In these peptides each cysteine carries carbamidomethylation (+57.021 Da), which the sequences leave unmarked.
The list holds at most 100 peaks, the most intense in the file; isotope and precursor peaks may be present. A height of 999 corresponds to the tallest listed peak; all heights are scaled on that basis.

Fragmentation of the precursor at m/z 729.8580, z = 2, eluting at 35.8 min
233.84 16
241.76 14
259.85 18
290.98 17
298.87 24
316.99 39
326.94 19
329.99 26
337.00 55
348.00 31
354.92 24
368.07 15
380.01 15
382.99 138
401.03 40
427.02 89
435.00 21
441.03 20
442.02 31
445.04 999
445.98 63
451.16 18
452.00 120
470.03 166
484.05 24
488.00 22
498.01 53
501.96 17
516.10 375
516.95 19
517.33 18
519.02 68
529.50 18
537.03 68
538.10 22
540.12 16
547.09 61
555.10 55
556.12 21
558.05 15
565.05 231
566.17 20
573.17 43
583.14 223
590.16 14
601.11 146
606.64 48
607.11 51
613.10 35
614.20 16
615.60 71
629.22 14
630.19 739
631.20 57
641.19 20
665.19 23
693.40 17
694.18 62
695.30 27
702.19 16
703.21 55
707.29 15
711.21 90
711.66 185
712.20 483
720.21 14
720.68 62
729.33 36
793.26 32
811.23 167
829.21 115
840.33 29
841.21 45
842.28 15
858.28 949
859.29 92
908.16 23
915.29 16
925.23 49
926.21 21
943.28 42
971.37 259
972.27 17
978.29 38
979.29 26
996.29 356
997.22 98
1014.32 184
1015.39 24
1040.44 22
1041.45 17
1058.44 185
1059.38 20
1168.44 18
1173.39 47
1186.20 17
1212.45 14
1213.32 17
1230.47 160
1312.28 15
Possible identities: {"EVGDSIEVNAPGGSK": 0.99}
PTMs: none; Molecular formula: C60H99N17O25; Monoisotopic mass: 1457.6998 Da; Share of listed intensity explained: 76%; Backbone bonds with an ion: 11 of 14; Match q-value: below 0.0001; Order not shown by the fragments: E7-V8, G13-K15
Matched peaks: 290.98 = y3, 329.99 = y4-H2O, 348.00 = y4, 382.99 = b4-H2O, 401.03 = b4, 427.02 = y5-H2O, 445.04 = y5, 445.98 = y5 isotope, 470.03 = b5-H2O, 488.00 = b5, 516.10 = y6, 516.95 = y6 isotope, 573.17 = a6, 583.14 = b6-H2O, 601.11 = b6, 630.19 = y7, 631.20 = y7 isotope, 665.19 = y14^2, 711.21 = y8-H2O, 712.20 = b7-H2O or y8-NH3, 720.68 = parent-H2O^2, 811.23 = b8-H2O, 829.21 = b8, 840.33 = y9-H2O, 841.21 = y9-NH3, 842.28 = y9-NH3 isotope, 858.28 = y9, 859.29 = y9 isotope, 925.23 = b9-H2O, 943.28 = b9, 971.37 = y10, 972.27 = y10 isotope, 996.29 = b10-H2O, 997.22 = b10-H2O isotope, 1014.32 = b10, 1015.39 = b10 isotope, 1040.44 = y11-H2O, 1058.44 = y11, 1059.38 = y11 isotope, 1168.44 = b12, 1173.39 = y12, 1230.47 = y13

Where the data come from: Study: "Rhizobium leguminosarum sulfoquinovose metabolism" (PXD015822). The sample was taken from Rhizobium cf. leguminosarum. The sample: material: whole cell lysate; treatment: sulfoquinovose. The proteins had been digested by trypsin. MS/MS on LTQ Orbitrap Elite, fragmentation by CID. Fragment masses are of low resolution, good to about 0.5 m/z.